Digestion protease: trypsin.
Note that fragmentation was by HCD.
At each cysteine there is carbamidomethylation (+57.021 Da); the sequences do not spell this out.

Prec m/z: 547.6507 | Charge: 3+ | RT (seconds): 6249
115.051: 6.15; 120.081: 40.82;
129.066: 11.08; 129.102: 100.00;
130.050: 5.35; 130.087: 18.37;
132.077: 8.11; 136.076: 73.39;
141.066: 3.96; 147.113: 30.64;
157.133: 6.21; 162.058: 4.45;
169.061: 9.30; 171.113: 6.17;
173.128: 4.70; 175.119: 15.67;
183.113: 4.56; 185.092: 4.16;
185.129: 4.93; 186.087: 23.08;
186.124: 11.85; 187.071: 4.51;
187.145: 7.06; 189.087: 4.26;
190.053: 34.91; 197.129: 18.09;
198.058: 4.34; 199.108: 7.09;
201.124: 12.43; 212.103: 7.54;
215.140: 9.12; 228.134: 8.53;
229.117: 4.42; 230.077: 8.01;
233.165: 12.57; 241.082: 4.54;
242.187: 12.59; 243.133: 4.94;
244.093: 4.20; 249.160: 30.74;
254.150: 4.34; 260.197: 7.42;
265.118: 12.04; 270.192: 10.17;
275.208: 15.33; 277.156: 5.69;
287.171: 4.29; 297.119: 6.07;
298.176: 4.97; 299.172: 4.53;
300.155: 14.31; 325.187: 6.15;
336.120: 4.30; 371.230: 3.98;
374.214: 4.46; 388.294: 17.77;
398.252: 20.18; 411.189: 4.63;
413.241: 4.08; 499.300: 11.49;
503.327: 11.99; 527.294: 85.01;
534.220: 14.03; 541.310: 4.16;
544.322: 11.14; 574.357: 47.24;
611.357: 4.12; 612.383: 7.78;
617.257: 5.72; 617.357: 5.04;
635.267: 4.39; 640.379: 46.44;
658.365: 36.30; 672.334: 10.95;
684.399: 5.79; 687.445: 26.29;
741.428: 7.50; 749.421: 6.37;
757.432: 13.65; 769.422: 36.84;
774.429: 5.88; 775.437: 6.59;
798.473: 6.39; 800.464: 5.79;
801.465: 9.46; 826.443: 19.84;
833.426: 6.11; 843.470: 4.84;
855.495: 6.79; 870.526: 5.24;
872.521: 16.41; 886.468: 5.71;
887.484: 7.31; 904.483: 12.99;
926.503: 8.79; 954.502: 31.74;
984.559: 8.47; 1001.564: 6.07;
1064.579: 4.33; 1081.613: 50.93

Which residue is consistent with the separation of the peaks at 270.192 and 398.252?
A gap of 128.060 fits glutamine (Q), residue mass 128.059.

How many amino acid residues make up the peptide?
The peptide is 14 residues long.

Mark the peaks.
147.11 is y1, 275.21 is y2, 388.29 is y3, 574.36 is y5, 687.45 is y6, 872.52 is y8, 1001.56 is y9, 270.19 is b2, 398.25 is b3, 527.29 is b4, 640.38 is b5, 769.42 is b6, 826.44 is b7, 954.50 is b8, 129.10 is y1-H2O, 130.09 is y1-NH3, 798.47 is y7-NH3, 855.50 is y8-NH3, 499.30 is a4, 612.38 is a5, 741.43 is a6, 926.50 is a8, 299.17 is internal GQI, 300.16 is internal LEG, 413.24 is internal IADL

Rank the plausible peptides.
* RLQELEGQIADLKK: 90%
Apparently also in the isolation window: LYTGKPNLVNGLQAR, 3+, precursor 548.65. Ions: 175.12 is y1, 277.16 is b2, 374.21 is y3, 544.32 is y5, 658.37 is y6, 757.43 is y7, 984.56 is y9, 1081.61 is y10